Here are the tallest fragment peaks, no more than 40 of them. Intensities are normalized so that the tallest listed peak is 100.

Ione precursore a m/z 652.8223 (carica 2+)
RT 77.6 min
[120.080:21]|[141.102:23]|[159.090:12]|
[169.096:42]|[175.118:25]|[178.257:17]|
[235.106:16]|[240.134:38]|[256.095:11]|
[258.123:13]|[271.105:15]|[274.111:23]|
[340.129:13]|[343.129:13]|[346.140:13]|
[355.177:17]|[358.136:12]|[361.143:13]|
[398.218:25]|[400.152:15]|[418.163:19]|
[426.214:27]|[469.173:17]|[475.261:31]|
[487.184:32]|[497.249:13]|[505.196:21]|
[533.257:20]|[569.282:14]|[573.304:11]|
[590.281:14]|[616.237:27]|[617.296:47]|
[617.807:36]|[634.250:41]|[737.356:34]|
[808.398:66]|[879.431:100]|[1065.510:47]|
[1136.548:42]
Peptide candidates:
- APAWAAFDGKDR (prob. 99%)
PTMs: none; Elemental formula: C59H85N17O17; Monoisotopic mass: 1303.6309 Da; Error: -0.7 ppm; Bond coverage: 9 of 11; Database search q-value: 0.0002; Precursor neutral mass: 1303.630 Da; Order not shown by the fragments: G9-D11
Peak identities: 120.080 = imm(F); 141.102 = a2; 159.090 = imm(W); 169.096 = b2; 175.118 = y1; 240.134 = b3; 258.123 = int(AW); 355.177 = int(PAW); 398.218 = a4; 426.214 = b4; 475.261 = y4; 497.249 = b5; 533.257 = y9 2+; 590.281 = y5; 617.296 = y11 2+; 737.356 = y6; 808.398 = y7; 879.431 = y8; 1065.510 = y9; 1136.548 = y10

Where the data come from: Protease for the digest: trypsin. The experiment used HCD for fragmentation.